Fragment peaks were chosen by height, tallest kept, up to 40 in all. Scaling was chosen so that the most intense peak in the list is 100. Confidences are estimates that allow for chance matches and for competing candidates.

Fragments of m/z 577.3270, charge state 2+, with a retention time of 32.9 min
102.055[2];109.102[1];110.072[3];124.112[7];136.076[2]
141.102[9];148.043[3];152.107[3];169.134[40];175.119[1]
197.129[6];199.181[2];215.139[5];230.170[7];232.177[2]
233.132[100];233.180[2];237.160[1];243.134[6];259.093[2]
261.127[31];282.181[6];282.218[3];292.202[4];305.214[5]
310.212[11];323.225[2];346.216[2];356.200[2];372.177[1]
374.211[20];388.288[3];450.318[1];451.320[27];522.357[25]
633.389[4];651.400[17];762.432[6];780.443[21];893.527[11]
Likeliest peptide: M(+15.99)IIEEAK(+304.21)
Certainty: moderate
Next best: M(+15.99)LLEEAK(+304.21) - very low
The sequence fits with Ile and with Leu.
Observed mass: 1152.639 Da
Labelled peaks (top candidate): imm. E 102.055 | b2-CH4SO 197.129 | int. IE-CO 215.139 | a2 233.132 | int. IE 243.134 | int. EE 259.093 | b2 261.127 | tag ion 305.214 | b3-CH4SO 310.212 | a3 346.216 | b3-H2O 356.200 | int. IEE 372.177 | b3 374.211 | y1 451.320 | y2 522.357 | y3-H2O 633.389 | y3 651.400 | y4-H2O 762.432 | y4 780.443 | y5 893.527

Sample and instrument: The sample analysed here came from Homo sapiens. Experimental condition: strain: PC3; fraction: 18. Protein digestion was performed with trypsin. Fragmentation was carried out by HCD, with Q Exactive as the instrument.